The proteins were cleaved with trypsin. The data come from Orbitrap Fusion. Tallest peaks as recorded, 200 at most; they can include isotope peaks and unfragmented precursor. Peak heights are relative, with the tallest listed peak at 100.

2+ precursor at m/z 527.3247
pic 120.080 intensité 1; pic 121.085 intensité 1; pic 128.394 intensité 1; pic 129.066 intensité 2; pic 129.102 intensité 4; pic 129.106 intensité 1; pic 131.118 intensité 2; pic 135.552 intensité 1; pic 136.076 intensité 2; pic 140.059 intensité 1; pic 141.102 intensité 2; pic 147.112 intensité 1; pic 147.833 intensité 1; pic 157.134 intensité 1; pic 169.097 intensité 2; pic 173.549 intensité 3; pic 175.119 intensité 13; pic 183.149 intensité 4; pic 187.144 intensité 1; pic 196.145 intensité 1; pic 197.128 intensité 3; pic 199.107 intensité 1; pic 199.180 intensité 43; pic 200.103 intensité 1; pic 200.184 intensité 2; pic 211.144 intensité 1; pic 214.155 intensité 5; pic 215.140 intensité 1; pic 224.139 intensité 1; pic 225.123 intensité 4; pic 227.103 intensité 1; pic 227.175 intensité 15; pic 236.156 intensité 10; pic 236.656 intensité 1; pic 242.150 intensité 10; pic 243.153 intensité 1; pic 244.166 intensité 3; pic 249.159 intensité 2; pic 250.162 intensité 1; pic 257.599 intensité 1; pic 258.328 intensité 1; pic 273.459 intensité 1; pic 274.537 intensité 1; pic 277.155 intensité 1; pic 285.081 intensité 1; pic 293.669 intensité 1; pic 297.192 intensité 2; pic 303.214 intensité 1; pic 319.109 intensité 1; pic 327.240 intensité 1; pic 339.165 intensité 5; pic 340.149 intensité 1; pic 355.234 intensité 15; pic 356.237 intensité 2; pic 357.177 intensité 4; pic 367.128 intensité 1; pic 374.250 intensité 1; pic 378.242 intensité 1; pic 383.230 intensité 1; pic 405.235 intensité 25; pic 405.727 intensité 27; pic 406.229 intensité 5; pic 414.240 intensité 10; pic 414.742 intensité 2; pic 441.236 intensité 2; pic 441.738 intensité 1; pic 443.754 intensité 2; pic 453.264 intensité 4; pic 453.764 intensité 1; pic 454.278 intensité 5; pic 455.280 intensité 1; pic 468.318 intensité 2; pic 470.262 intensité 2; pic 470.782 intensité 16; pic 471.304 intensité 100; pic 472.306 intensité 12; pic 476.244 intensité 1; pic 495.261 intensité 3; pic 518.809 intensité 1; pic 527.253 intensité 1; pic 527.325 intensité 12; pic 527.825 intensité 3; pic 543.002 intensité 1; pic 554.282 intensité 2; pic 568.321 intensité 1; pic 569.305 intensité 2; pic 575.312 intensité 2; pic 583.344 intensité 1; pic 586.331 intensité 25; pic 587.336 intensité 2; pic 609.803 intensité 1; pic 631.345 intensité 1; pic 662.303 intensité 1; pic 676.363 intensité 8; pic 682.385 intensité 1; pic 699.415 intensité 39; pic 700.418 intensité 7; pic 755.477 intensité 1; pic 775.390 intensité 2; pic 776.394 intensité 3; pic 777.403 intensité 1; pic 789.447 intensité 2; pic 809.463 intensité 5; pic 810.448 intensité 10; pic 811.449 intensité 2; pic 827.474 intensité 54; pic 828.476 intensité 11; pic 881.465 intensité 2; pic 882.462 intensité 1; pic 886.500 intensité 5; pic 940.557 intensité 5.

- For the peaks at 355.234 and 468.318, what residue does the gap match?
  With a residue mass of 113.084, leucine or isoleucine (L/I) matches the gap of 113.084.

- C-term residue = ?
  R, arginine.

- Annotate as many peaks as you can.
  175.119 = y1 +R | 303.214 = y2 +K | 374.250 = y3 +A | 471.304 = y4 +P | 236.156 = y4++ | 586.331 = y5 +D | 293.669 = y5++ | 699.415 = y6 +L | 827.474 = y7 +Q | 414.240 = y7++ | 940.557 = y8 +L | 470.782 = y8++ | 227.175 = b2 +LL | 355.234 = b3 +Q | 468.318 = b4 +L | 583.344 = b5 +D | 454.278 = y4-NH3 | 568.321 = y5-H2O | 569.305 = y5-NH3 | 682.385 = y6-NH3 | 809.463 = y7-H2O | 810.448 = y7-NH3 | 405.235 = y7-H2O++ | 405.727 = y7-NH3++ | 199.180 = a2 | 327.240 = a3 | 518.809 = p-NH3++ | 527.325 = p++ | 141.102 = PA-CO internal | 169.097 = PA internal | 214.155 = LQ-CO internal | 242.150 = LQ internal | 297.192 = PAK internal | 357.177 = QLD internal | 470.262 = LQLD internal | 200.184 = a2 isotope | 236.656 = y4++ isotope | 243.153 = LQ internal isotope | 356.237 = b3 isotope | 406.229 = y7-NH3++ isotope | 414.742 = y7++ isotope | 455.280 = y4-NH3 isotope | 472.306 = y4 isotope | 527.825 = p++ isotope | 587.336 = y5 isotope | 700.418 = y6 isotope | 811.449 = y7-NH3 isotope | 828.476 = y7 isotope

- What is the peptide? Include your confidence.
  * LLQLDPAKR | 0.99
Probable co-eluting peptide: ASITNIPPLTEGNKK/3 at m/z 528.30, with 147.112 = y1 | 575.312 = y5 | 676.363 = y6 | 789.447 = y7 | 886.500 = y8